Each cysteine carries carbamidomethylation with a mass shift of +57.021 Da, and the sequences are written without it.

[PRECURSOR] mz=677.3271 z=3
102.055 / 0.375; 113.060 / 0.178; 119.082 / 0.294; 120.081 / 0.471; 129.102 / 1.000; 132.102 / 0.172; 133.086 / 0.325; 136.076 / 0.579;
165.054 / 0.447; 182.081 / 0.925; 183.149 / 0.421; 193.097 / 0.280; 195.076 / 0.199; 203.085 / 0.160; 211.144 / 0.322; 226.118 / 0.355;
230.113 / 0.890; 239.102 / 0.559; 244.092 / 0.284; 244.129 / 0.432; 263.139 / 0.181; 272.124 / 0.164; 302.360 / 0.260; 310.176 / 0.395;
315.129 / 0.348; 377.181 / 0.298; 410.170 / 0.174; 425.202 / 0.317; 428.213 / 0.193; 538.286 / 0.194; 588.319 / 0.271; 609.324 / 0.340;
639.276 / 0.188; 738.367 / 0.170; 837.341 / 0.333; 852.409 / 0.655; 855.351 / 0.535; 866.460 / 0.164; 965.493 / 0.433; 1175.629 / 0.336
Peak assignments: 182.081 y1 | 310.176 y2 | 425.202 y3 | 538.286 y4 | 609.324 y5 | 738.367 y6 | 852.409 y7 | 965.493 y8 | 1175.629 y10 | 588.319 y10^2 | 230.113 b2 | 377.181 b3 | 639.276 b5 | 855.351 b7 | 837.341 b7-18 | 183.149 PL-28 internal | 211.144 PL internal | 244.092 NE internal | 244.129 DK internal | 315.129 NEA internal | 410.170 FFD internal | 428.213 LNEA internal | 102.055 Imm-E | 120.081 Imm-F | 136.076 Imm-Y
Possible sequences: {"TQFFDSEPLLNEALDKY": "90%"}
Mods: none | Molecular formula: C93H136N20O31 | Error: -4.2 ppm | Matched intensity: 68% | Backbone bonds with an ion: 12 of 16 | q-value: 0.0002 | Residues the ladder does not order: T1-Q2, F4-D5, S6-E7, P8-L9

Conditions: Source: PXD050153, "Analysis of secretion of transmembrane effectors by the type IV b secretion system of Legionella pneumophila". The sample was sourced from Legionella pneumophila. Proteins were proteolysed with trypsin. MS/MS on Q Exactive, fragmentation by HCD.